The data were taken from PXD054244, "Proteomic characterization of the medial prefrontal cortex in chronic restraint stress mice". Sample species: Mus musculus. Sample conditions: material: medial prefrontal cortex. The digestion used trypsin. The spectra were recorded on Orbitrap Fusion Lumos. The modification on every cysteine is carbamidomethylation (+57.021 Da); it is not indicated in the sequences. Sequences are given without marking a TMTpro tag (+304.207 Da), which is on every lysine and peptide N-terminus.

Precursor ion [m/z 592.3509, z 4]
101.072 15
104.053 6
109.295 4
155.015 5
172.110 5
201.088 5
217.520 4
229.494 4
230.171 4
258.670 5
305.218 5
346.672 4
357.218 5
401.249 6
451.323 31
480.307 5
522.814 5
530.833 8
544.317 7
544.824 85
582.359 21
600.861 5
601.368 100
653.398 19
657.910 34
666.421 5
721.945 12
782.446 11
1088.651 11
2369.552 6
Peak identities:
| m/z | ion |
|---|---|
| 451.323 | y1 |
| 582.359 | y2 |
| 653.398 | y3 |
| 782.446 | y4 |
| 480.307 | b7 2+ |
| 1088.651 | b8 |
| 544.824 | b8 2+ |
| 601.368 | b9 2+ |
| 657.910 | b10 2+ |
| 721.945 | b11 2+ |
| 201.088 | int(AE) |
| 101.072 | Q immonium |
| 104.053 | M immonium |
| 305.218 | whole tag |
Plausible peptides:
* RVAGAVTELIQAAEAMK, 99%
Modifications: only the fixed ones
Formula: C91[13C]14H182N24[15N]4O30S
Intensity explained: 81%
Cleavages seen: 9 of 16
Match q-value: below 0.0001
Protein match: Talin-2 (Tln2, Q71LX4)
Protein positions: 2187-2203